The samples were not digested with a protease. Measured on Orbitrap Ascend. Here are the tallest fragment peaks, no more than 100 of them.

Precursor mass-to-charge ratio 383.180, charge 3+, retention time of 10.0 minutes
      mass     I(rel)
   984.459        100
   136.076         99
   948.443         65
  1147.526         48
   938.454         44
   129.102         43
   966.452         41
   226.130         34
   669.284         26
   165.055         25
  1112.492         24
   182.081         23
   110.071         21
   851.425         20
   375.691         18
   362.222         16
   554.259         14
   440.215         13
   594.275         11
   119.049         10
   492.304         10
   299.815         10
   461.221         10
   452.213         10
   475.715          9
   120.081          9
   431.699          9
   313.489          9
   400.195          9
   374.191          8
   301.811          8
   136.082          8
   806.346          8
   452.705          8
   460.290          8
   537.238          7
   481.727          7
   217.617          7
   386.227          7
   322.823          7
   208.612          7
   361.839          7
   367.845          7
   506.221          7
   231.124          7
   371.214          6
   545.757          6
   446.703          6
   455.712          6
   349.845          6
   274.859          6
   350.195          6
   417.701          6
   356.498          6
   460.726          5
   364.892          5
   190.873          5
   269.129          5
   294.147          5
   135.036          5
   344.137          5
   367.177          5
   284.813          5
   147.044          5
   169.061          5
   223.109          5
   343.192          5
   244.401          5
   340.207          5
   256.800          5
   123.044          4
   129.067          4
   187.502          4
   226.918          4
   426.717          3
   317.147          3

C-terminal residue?
Y = tyrosine.

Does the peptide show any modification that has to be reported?
Negative.

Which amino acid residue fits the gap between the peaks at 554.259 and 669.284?
They sit 115.025 apart, and that matches aspartate (D) (residue mass 115.027).

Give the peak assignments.
182.081 is y1 +Y | 554.259 is y4 +RES | 669.284 is y5 +D | 806.346 is y6 +H | 481.727 is y7++ +R | 545.757 is y8++ +Q | 594.275 is b5 | 375.691 is b6++ +R | 440.215 is b7++ +E | 966.452 is b8 +S | 537.238 is y4-NH3 | 169.061 is b2-NH3 | 231.124 is b4-H2O++ | 367.177 is b6-NH3++ | 431.699 is b7-NH3++ | 948.443 is b8-H2O | 938.454 is a8 | 1147.526 is precursor | 110.071 is H immonium | 136.076 is Y immonium

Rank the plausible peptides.
GQRHDRESY 99%

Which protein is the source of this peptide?
AF4/FMR2 family member 4 (AFF4, Q9UHB7), residues 148 to 156.

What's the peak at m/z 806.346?
The ion y6 gives the peak at m/z 806.346; it corresponds to the last 6 residues (HDRESY), charge 1+.

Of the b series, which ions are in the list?
b5, b6, b7 and b8.